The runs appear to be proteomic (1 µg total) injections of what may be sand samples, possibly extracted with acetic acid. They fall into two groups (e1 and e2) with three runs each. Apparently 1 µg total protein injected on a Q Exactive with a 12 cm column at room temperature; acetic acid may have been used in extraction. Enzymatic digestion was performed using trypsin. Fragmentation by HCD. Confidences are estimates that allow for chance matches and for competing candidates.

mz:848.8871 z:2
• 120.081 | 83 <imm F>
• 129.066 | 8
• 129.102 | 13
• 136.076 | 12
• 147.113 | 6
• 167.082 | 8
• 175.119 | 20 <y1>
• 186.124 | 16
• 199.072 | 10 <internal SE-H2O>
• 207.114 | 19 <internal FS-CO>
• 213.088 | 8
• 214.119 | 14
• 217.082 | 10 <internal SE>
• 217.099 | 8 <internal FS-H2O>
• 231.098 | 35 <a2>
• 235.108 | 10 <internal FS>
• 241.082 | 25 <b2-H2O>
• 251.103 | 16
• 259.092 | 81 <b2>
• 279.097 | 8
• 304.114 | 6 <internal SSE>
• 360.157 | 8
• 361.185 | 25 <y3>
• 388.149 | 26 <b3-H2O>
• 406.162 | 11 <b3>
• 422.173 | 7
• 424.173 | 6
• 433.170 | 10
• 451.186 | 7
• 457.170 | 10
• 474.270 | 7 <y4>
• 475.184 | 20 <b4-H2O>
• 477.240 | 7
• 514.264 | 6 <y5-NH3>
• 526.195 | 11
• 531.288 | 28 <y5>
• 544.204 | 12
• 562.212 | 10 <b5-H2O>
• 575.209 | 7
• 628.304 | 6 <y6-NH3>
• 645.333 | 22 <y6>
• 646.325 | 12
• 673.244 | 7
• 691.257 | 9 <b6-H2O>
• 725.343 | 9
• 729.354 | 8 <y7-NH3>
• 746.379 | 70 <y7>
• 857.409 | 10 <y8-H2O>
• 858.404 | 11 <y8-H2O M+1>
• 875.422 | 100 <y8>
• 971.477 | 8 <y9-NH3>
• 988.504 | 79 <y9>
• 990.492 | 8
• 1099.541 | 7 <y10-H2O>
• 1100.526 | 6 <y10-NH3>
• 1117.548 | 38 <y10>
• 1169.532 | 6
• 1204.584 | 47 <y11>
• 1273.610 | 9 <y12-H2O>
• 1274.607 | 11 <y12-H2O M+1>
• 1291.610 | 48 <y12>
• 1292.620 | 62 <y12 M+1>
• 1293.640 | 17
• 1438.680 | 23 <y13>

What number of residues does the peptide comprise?
Residues: 15.

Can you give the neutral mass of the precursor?
1695.760 Da, calculated as (m/z − 1.00728) × 2.

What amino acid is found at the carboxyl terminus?
Arginine, symbol R.

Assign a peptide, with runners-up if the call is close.
  EEFSSEIETNGLGER [high, 99%]

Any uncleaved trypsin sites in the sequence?
Missed sites: 0.

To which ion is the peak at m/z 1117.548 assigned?
m/z 1117.548 is identified as y10, representing the last 10 residues (EIETNGLGER), charge 1+.

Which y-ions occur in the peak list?
y1, y3, y4, y5, y6, y7, y8, y9, y10, y11, y12 and y13.